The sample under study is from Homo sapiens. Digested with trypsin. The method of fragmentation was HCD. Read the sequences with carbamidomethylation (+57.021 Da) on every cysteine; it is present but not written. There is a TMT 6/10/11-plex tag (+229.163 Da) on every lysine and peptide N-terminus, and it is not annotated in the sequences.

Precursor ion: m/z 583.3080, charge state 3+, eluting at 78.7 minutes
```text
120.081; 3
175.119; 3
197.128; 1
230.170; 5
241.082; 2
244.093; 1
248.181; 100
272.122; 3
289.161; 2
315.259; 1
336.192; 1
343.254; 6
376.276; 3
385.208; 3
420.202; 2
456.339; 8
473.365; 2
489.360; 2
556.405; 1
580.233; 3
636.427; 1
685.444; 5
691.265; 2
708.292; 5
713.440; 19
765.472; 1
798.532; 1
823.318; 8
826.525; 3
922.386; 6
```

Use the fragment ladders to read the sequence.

The precursor ion (m/z 583.3080, charge 3+) has a neutral mass of 1746.902 Da.

Reading from the C-terminal end, the y series starts at water plus a proton (19.018):
y1 175.119: +156.101 = R
y2 289.161: +114.042 = N
y3 420.202: +131.041 = M
y4 580.233: +160.031 = C(+57.02)
y5 708.292: +128.059 = Q
y6 823.318: +115.026 = D
y7 922.386: +99.068 = V
From: last y ion; to: whole peptide (MH+); difference: 825.52 = unidentified residues

Series: b; read from: N-terminus; start: a proton (1.007):
b1 343.254: +342.247 = L/I with the terminal +229.16
b2 456.339: +113.085 = L/I
b4 713.440: +257.101 = a gap that fits A + W, or C(+57.02) + P, or E + Q (order open)
b5 826.525: +113.085 = L/I

That gives LL[257.101]LVDQCMNR; these steps do not settle the rest. Leu and Ile weigh the same, so both are written L.

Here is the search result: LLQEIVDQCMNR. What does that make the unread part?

257.101: QE, 257.101 by calculation
Its calculated mass is 1746.896 Da, and the precursor gives 1746.902.

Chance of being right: 99%
Fragment ions:
y1 175.119
intact tag 230.170
y2 289.161
a1 315.259
b1 343.254
y3 420.202
b2 456.339
a3 556.405
y4 580.233
a4 685.444
y5-NH3 691.265
y5 708.292
b4 713.440
a5 798.532
y6 823.318
b5 826.525
y7 922.386